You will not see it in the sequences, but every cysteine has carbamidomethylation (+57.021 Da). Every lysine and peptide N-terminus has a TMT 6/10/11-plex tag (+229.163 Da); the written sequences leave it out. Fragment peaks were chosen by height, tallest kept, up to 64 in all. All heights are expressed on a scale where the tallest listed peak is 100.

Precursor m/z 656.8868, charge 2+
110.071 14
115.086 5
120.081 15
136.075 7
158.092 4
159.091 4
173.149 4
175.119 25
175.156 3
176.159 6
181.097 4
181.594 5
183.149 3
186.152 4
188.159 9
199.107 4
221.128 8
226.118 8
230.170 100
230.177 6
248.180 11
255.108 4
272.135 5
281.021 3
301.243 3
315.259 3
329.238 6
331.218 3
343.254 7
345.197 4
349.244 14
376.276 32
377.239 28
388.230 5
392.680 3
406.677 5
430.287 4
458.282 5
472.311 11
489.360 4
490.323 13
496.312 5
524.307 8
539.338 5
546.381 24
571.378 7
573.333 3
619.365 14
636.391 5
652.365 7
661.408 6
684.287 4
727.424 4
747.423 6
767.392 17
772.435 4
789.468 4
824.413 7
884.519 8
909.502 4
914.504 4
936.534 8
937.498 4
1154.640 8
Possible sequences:
  FFQDGLK: confident
Chemical formula: C57[13C]8H99N11[15N]2O15
Calculated monoisotopic mass: 1311.7593 Da
Precursor error: -0.2 ppm
Intensity explained: 50%
Bonds covered: 6 of 6
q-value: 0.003
Specificity: one end was not made by the enzyme
Residues the ladder does not order: none
Labelled peaks: 120.081: F immonium, 230.170: cleaved tag, 349.244: a(1), 376.276: y(1), 377.239: b(1), 489.360: y(2), 496.312: a(2), 524.307: b(2), 546.381: y(3), 652.365: b(3), 661.408: y(4), 767.392: b(4), 772.435: y(5)-NH3, 789.468: y(5), 824.413: b(5), 909.502: a(6), 936.534: y(6), 937.498: b(6)

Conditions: Source species: Sus scrofa domesticus. Recorded for this sample: material: lung tissue; tmt mix: control and hydrogen sulfide inhalation lung samples; fraction: fraction 4. Enzymatic digestion was performed using trypsin. Acquisition: HCD on Orbitrap Fusion Lumos.